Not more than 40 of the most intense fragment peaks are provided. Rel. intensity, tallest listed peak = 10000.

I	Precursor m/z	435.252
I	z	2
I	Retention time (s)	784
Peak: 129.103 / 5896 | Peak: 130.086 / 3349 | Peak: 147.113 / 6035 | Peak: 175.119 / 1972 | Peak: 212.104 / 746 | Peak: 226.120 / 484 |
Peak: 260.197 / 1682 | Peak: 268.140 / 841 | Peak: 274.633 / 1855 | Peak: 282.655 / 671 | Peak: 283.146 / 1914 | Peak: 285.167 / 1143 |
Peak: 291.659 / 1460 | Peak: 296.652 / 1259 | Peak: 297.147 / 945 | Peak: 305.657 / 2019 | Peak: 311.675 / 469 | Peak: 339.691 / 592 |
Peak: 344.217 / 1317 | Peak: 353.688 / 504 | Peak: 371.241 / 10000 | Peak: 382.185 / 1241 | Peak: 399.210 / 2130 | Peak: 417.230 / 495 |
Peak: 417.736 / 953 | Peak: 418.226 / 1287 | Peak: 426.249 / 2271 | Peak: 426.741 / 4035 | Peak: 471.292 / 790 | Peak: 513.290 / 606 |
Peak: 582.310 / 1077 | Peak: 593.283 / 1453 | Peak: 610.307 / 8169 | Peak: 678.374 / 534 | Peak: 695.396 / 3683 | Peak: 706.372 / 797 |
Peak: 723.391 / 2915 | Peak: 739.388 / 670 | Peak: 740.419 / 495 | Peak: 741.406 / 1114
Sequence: QRNPNLK
Probability: 98%
Modified residues: none; Chemical formula: C36H64N14O11; Monoisotopic mass: 868.4879 Da; Share of listed intensity explained: 65%; Bonds covered: 4 of 6; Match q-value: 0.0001; Measured neutral mass: 868.489 Da
Matched peaks: 610.307 b5; 147.113 y1; 129.103 y1-H2O; 426.741 parent-NH3 2+; 695.396 a6; 130.086 y1-NH3; 723.391 b6; 426.249 parent-H2O 2+; 399.210 b3; 305.657 b5 2+; 260.197 y2; 593.283 b5-NH3; 296.652 b5-H2O 2+; 382.185 b3-NH3; 285.167 b2; 582.310 a5; 297.147 b5-NH3 2+; 268.140 b2-NH3; 471.292 y4; 212.104 internal NP; 353.688 b6-NH3 2+

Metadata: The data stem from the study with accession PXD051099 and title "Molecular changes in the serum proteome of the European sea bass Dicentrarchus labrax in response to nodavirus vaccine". Sampled organism(s): Dicentrarchus labrax. Recorded for this sample: material: blood serum. Protein cleavage by trypsin. Instrument used: Orbitrap Exploris 480.